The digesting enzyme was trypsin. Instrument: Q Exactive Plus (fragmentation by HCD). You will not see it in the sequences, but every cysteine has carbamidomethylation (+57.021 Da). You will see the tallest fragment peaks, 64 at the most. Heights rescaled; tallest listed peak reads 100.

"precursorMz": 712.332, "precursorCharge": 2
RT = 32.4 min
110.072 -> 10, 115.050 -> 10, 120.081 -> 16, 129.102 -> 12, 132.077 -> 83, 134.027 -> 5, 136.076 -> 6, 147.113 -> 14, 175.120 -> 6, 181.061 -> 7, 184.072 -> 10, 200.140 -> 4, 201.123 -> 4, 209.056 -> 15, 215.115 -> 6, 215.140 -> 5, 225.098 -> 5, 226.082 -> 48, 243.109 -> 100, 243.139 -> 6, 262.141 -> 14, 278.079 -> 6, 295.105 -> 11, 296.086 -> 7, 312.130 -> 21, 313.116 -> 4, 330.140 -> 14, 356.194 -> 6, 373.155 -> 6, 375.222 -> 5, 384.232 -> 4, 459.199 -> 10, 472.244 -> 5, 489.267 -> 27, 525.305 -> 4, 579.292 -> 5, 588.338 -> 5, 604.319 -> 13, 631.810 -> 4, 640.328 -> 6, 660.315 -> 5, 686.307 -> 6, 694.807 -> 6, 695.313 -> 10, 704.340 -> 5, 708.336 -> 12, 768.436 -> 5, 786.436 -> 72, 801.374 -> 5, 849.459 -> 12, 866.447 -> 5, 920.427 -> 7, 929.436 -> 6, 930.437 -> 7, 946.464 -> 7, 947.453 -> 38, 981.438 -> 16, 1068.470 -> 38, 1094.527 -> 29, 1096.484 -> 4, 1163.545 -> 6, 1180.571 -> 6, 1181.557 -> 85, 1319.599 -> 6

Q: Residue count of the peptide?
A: 12 residues.

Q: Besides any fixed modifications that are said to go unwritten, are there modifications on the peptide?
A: No, nothing to report.

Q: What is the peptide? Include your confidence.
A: NQISCIEEGAFR
Estimated confidence: 90%

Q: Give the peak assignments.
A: 175.120 (y1) | 579.292 (y5) | 708.336 (y6) | 981.438 (y8) | 1068.470 (y9) | 1181.557 (y10) | 243.109 (b2) | 356.194 (b3) | 1163.545 (y10-18) | 225.098 (b2-18) | 226.082 (b2-17) | 215.115 (a2) | 120.081 (F immonium)

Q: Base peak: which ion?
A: For m/z 243.109, the assignment is b2: the first 2 residues (NQ), charge 1+.